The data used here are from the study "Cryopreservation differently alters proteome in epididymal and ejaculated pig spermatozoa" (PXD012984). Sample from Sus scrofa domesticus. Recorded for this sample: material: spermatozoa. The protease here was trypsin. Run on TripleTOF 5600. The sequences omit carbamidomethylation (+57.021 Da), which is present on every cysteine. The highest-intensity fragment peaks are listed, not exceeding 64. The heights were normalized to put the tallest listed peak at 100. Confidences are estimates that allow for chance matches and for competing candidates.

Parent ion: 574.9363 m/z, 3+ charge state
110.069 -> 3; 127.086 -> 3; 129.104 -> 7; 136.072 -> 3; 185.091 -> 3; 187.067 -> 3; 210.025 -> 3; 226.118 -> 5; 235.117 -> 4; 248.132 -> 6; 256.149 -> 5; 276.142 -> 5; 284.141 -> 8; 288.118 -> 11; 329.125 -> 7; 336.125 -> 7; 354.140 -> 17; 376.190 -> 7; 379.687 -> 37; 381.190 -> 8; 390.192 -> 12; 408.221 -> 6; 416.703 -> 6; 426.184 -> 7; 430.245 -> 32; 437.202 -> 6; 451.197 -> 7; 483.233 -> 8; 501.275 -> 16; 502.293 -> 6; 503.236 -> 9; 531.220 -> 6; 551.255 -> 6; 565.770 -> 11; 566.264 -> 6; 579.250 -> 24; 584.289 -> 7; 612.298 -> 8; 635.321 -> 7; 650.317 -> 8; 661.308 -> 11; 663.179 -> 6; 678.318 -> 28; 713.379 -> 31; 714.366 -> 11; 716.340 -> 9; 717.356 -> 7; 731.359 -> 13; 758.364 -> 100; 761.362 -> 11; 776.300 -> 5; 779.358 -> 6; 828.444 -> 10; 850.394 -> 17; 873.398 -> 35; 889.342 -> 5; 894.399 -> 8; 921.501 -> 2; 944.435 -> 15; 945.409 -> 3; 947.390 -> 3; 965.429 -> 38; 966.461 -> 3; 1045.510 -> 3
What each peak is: 758.364 -> y6; 965.429 -> b9; 379.687 -> y6++; 873.398 -> y7; 430.245 -> y3; 678.318 -> b6; 579.250 -> b5; 354.140 -> b3; 850.394 -> b8; 501.275 -> y4; 944.435 -> y8; 390.192 -> b7++; 288.118 -> int TAD; 661.308 -> y5; 761.362 -> b7-H2O; 284.141 -> int PW; 381.190 -> b7-H2O++; 612.298 -> int PQVTAD; 329.125 -> int PCA; 336.125 -> b3-H2O; 451.197 -> b4; 416.703 -> b8-H2O++; 437.202 -> y7++; 551.255 -> a5; 779.358 -> b7; 226.118 -> int PQ; 235.117 -> int HP; 110.069 -> imm. H
Plausible peptides:
1. SEHPQVTADPCAPWK (confidence 99%)
Modified residues: only the fixed ones
Chemical formula: C75H111N21O24S
Mass error: +2.3 ppm
Matched intensity: 66%
Backbone bonds with an ion: 10 of 14
Observed mass: 1721.787 Da
Order taken from the database: S1-H3, P13-K15